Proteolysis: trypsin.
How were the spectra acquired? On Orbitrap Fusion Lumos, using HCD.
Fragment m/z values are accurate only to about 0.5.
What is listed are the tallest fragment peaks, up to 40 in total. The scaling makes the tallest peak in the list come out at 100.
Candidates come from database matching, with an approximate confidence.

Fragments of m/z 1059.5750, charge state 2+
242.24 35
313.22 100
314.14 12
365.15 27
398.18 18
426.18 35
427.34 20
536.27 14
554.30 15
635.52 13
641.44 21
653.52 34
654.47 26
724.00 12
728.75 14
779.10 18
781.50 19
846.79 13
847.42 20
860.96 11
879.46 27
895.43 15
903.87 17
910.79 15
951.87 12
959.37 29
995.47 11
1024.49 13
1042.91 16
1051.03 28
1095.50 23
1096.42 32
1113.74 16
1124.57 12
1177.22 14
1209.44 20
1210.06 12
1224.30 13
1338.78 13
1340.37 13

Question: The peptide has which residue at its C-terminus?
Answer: Lysine (K)

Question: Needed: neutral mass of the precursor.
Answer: Neutral mass = 2 × (m/z − 1.00728) = 2117.135 Da.

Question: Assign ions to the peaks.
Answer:
* 365.15 = y3
* 879.46 = y8
* 1095.50 = y10
* 903.87 = y16 2+
* 313.22 = b3
* 426.18 = b4
* 554.30 = b5
* 653.52 = b6
* 781.50 = b7
* 1124.57 = b10
* 536.27 = b5-H2O
* 635.52 = b6-H2O
* 398.18 = a4

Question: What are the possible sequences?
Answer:
- ALQLKVQELTDTNEGLFAK - very high, 99%